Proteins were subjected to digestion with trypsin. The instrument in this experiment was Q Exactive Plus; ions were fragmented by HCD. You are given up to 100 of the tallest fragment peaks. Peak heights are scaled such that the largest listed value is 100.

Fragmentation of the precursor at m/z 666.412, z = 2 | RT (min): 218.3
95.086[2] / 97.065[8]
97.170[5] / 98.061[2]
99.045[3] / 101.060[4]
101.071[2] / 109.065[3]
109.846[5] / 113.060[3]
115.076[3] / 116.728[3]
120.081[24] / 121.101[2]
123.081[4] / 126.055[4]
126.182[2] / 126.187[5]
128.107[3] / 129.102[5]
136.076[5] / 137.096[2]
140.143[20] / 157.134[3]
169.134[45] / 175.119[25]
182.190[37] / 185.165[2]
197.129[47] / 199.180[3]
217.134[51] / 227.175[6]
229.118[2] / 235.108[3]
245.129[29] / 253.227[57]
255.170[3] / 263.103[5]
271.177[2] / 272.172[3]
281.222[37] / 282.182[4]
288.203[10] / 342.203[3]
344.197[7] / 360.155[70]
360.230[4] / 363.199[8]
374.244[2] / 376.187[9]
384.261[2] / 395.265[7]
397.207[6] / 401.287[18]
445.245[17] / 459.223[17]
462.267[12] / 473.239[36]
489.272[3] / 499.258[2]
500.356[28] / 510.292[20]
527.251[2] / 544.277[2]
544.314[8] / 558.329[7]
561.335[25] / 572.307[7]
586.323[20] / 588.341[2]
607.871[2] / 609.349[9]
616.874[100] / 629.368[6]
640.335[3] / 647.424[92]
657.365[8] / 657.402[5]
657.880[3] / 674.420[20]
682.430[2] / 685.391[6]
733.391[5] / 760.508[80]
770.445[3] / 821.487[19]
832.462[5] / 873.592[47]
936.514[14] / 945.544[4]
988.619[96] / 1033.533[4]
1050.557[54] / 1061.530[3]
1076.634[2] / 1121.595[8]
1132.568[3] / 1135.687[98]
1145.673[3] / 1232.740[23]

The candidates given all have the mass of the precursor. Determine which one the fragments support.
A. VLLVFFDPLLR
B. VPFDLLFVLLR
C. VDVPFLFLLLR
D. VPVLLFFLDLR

Pick B, VPFDLLFVLLR. Matched ions (b and y): 5 for A, 17 for B, 5 for C and 7 for D.

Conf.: strong, 90%
Marked peaks: 175.119: y1; 288.203: y2; 401.287: y3; 500.356: y4; 647.424: y5; 760.508: y6; 873.592: y7; 988.619: y8; 1135.687: y9; 1232.740: y10; 616.874: y10++; 197.129: b2; 344.197: b3; 459.223: b4; 572.307: b5; 685.391: b6; 832.462: b7; 271.177: y2-NH3; 384.261: y3-NH3; 607.871: y10-H2O++; 169.134: a2; 544.314: a5; 657.402: prec-H2O++; 199.180: internal-LL-CO; 217.134: internal-PF-CO; 227.175: internal-LL; 229.118: internal-DL; 235.108: internal-FD-CO; 245.129: internal-PF; 263.103: internal-FD; 342.203: internal-DLL; 360.155: internal-PFD; 360.230: internal-LFV; 374.244: internal-LLF; 376.187: internal-FDL; 473.239: internal-PFDL; 489.272: internal-FDLL; 586.323: internal-PFDLL; 733.391: internal-PFDLLF; 120.081: immonium F